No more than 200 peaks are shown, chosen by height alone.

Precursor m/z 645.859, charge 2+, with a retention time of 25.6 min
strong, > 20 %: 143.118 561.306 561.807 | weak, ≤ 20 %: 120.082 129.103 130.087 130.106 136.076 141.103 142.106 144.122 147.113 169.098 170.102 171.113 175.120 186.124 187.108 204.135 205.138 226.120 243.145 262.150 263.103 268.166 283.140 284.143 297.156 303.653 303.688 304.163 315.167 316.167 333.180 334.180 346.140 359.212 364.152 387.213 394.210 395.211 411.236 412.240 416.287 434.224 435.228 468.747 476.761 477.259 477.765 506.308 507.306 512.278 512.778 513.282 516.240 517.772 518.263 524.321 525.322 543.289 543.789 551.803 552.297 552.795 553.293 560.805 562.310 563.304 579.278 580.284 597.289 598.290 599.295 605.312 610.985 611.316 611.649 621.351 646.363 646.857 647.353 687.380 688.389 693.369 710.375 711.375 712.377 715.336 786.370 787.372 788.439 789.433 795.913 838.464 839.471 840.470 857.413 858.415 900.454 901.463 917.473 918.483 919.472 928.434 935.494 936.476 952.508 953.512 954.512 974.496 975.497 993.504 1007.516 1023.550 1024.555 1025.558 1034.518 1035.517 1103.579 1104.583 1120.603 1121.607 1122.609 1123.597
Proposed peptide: GIPANKIYTEGK [firm, 99%]
PTMs: none | Calculated mass: 1289.6980 Da | Bonds covered: 10 of 11 | Order not shown by the fragments: G1-I2
Peaks accounted for:
  129.103 y1-18
  130.087 y1-17
  130.106 y1-18 M+1
  136.076 immonium Y
  143.118 a2
  144.122 a2 M+1
  147.113 y1
  171.113 b2
  186.124 y2-18
  187.108 y2-17
  204.135 y2
  205.138 y2 M+1
  268.166 b3
  283.140 int. PAN
  284.143 int. PAN M+1
  315.167 y3-18
  333.180 y3
  334.180 y3 M+1
  411.236 int. PANK
  412.240 int. PANK M+1
  434.224 y4
  435.228 y4 M+1
  476.761 y8(2+)
  512.278 y9(2+)
  524.321 int. PANKI
  551.803 y10-18(2+)
  552.297 y10-17(2+)
  560.805 y10(2+)
  579.278 y5-18
  597.289 y5
  687.380 int. PANKIY
  710.375 y6
  838.464 y7
  935.494 y8-17
  952.508 y8
  1023.550 y9
  1103.579 y10-17
  1120.603 y10

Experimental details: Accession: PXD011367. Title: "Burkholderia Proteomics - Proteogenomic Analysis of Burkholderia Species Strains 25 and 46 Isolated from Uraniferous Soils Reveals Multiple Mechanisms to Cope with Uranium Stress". Species of origin: Burkholderia sp. H5.7(2011). Sample details: strain: SRS-46; genome: SAMN08567954; material: cells; treatment: untreated (no uranium); dose: 0 µM uranium; time: 1 day; medium: 4 M medium with 0.04% yeast extract. Enzymatic digestion was performed using trypsin. What were the spectra measured on? Q Exactive.